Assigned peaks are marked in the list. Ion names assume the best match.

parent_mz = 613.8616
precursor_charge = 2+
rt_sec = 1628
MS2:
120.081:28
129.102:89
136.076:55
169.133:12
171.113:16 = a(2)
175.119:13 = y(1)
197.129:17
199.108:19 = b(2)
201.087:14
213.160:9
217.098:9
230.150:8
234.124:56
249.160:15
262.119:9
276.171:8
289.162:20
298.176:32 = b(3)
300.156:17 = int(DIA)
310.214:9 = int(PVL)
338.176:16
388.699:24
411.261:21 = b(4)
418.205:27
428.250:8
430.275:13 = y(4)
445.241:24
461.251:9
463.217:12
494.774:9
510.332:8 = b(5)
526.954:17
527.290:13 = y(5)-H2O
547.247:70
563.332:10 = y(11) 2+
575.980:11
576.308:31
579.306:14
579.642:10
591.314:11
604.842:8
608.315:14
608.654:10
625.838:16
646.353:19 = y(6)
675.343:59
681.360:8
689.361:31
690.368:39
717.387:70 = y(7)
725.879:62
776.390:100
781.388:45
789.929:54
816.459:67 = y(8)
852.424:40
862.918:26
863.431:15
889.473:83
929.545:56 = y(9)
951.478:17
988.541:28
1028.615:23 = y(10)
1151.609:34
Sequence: TPVLVATDIAAR - 99%
Mods: none | Elemental formula: C54H95N15O17 | Calculated mass: 1225.7030 Da | Precursor error: +4.6 ppm | Intensity explained: 23% | Protein match: DEAD-box ATP-dependent RNA helicase RhpA (Amuc_0015, B2UL73) | Neutral mass: 1225.709 Da
Likely co-fragmented peptide: NFKAEVYVLTKEEGGR, 3+, precursor 613.99. Ions: 262.119 [b(2)], 289.162 [y(3)], 418.205 [y(4)], 461.251 [b(4)], 547.247 [y(5)], 675.343 [y(6)], 689.361 [b(6)], 776.390 [y(7)], 852.424 [b(7)], 889.473 [y(8)], 988.541 [y(9)], 1151.609 [y(10)]

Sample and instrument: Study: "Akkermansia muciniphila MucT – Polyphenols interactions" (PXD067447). The sample is from Akkermansia muciniphila ATCC BAA-835. The sample: strain: MucT (ATCC BAA-835); material: cells; medium: basal medium; treatment: vehicle control; time: 12 h. The enzyme used for digestion was trypsin. The mass spectrometer used was Orbitrap Exploris 480, with HCD as the fragmentation method.